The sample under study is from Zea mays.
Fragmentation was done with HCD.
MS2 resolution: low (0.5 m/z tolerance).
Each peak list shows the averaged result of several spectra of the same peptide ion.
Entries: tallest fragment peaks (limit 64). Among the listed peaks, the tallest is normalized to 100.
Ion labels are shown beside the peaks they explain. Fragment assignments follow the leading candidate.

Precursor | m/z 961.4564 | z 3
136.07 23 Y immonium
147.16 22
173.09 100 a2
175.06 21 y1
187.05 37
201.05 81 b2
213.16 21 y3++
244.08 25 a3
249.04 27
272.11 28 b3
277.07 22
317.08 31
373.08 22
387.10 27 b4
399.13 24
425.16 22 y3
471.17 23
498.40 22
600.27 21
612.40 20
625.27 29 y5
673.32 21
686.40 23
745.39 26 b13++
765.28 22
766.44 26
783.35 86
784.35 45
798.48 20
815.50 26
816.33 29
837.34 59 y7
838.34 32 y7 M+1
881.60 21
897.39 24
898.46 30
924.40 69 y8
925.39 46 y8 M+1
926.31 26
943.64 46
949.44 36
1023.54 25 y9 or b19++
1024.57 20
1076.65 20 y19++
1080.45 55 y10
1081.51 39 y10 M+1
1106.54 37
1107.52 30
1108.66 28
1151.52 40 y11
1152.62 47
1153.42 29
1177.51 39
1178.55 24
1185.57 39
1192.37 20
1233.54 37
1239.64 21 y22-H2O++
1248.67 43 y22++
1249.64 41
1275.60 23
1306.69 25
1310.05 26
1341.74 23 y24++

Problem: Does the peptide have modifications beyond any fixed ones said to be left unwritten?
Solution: Yes, modified as follows: oxidation on M8 and oxidation on M13.

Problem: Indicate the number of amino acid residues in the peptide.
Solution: The peptide is 26 residues long.

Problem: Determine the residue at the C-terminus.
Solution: R, that is, arginine.

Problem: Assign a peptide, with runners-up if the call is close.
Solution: SLADQSEM[Oxidation]LLHTM[Oxidation]LEAGVSPDTVSYR
Confidence in the match: 99%

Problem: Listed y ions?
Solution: y1, y3, y5, y7, y8, y10, y11, y19, y22 and y24.